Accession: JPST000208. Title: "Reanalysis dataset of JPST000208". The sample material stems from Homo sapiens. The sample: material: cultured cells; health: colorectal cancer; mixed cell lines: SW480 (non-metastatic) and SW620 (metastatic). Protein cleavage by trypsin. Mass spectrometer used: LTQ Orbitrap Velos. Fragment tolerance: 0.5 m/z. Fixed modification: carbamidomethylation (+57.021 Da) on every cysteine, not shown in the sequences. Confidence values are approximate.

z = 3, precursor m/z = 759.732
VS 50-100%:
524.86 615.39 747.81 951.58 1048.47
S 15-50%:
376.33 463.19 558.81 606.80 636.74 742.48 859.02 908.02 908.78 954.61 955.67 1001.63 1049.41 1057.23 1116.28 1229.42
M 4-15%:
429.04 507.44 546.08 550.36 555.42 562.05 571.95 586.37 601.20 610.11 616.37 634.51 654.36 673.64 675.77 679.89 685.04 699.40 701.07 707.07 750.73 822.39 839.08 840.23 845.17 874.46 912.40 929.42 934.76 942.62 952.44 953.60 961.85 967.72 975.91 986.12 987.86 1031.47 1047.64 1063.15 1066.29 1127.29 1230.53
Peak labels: y3 (376.33); y7 (822.39); y9 (1048.47); y9++ (524.86); b9 (1116.28); b9++ (558.81); b10 (1229.42); b10++ (615.39); b18++ (1066.29); y9-NH3 (1031.47); b16-H2O++ (942.62); y4 or b4 (463.19); y15++ or b15++ (908.02); y8 or b16++ (951.58); y9 isotope (1049.41); b10 isotope (1230.53)
Top hit: LYGEKTYNFLPEFLVSTQK, fairly high
Chemical formula: C108H161N23O31 | Calculated monoisotopic mass: 2276.1729 Da | Share of listed intensity explained: 48% | Backbone bonds with an ion: 5 of 18 | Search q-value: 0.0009